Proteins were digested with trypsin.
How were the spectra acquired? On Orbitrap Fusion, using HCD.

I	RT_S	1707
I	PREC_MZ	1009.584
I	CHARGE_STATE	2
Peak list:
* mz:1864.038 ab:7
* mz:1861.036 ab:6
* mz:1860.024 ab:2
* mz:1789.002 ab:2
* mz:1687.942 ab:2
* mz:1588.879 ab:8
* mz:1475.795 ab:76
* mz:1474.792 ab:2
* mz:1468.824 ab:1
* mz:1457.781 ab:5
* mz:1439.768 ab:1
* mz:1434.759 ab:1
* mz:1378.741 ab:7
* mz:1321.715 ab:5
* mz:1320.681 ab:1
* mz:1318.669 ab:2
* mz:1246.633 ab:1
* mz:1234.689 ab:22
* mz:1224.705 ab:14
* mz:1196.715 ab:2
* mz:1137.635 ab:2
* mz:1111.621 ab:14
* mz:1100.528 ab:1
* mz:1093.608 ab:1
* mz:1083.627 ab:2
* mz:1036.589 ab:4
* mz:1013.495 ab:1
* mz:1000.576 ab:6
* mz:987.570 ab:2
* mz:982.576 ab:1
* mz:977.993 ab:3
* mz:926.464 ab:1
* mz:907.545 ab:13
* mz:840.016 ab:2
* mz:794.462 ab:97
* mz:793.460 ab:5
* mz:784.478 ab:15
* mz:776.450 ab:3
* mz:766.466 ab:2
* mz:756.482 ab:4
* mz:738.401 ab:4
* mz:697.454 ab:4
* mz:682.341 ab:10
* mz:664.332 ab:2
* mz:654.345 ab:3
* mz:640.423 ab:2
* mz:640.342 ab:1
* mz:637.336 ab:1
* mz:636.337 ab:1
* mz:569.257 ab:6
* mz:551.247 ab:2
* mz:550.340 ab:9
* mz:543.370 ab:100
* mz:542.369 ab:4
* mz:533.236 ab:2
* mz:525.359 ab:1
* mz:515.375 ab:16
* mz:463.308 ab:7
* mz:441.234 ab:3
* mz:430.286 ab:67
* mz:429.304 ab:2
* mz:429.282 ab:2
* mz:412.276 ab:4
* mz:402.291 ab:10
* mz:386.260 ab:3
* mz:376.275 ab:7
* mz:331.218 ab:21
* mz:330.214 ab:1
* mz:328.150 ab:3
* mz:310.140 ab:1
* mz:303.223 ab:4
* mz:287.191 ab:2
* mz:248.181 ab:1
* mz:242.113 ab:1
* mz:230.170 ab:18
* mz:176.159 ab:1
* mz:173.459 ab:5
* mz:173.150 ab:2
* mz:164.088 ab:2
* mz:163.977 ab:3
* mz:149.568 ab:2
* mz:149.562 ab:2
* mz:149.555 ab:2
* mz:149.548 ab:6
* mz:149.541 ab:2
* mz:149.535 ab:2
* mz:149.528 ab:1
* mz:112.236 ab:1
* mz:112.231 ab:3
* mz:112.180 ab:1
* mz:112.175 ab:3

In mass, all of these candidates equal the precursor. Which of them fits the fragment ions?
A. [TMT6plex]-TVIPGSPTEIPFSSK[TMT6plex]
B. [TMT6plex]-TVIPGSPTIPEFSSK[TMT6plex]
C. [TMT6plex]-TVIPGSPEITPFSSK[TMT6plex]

The answer is A.

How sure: confident
Peak identities:
b(3) 543.370
y(5) 794.462
y(12) 1475.795
b(2) 430.286
y(9) 1234.689
b(1) 331.218
cleaved tag 230.170
a(3) 515.375
b(6) 784.478
b(10) 1224.705
b(9) 1111.621
y(6) 907.545
a(2) 402.291
y(3) 550.340
y(13) 1588.879
y(2) 463.308
y(11) 1378.741
y(1) 376.275
precursor-H2O(2+) 1000.576
int PGSPTE 569.257
y(10) 1321.715
y(12)-H2O 1457.781
y(12)(2+) 738.401
a(6) 756.482
b(2)-H2O 412.276
a(1) 303.223
y(7) 1036.589
int PTEI 441.234
int PTE 328.150
y(5)-H2O 776.450
y(14) 1687.942
y(8) 1137.635
b(6)-H2O 766.466
b(4) 640.423
a(10) 1196.715
a(9) 1083.627
int PGS 242.113
b(3)-H2O 525.359
b(12) 1468.824
b(9)-H2O 1093.608
b(8) 982.576
int PTE-H2O 310.140